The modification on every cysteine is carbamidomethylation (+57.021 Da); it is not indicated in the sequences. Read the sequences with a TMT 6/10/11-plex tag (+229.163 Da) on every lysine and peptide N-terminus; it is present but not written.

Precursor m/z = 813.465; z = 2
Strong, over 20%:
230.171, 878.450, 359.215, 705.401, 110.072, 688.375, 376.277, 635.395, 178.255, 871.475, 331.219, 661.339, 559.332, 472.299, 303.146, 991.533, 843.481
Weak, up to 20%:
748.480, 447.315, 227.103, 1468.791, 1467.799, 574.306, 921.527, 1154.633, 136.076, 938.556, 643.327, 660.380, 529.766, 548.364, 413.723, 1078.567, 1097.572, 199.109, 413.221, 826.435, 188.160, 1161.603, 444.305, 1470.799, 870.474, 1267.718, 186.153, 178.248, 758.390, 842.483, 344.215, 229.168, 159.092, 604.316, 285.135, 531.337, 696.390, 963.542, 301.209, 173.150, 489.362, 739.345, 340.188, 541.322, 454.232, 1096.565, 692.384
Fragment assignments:
- 159.092: imm. W
- 230.171: tag ion
- 331.219: a1
- 359.215: b1
- 376.277: y1
- 444.305: a2
- 447.315: y2
- 472.299: b2
- 531.337: a3
- 541.322: b3-H2O
- 548.364: y3
- 559.332: b3
- 635.395: y4
- 660.380: a4
- 688.375: b4
- 748.480: y5
- 878.450: b5
- 921.527: y6-NH3
- 938.556: y6
- 963.542: a6
- 991.533: b6
- 1078.567: b7
- 1154.633: y8
- 1161.603: b8-H2O
- 1267.718: y9
Top candidate: ELSEW(+3.99)ISTAK
ID confidence: 90%
PTMs: oxidation to kynurenine on W5; Chemical formula: C67[13C]8H122N14[15N]2O23; Theoretical neutral mass: 1624.9078 Da; Backbone bonds with an ion: 9 of 9; Protein: ABC transporter related (Dhaf_4465, B8FVR6); Protein positions: 633-642; Species: Desulfitobacterium hafniense; Residues whose order the peaks leave open: none

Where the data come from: The sample comes from Desulfitobacterium hafniense DCB-2. The digest was prepared with trypsin. Fragmentation was carried out by HCD, with Orbitrap Fusion Lumos as the instrument.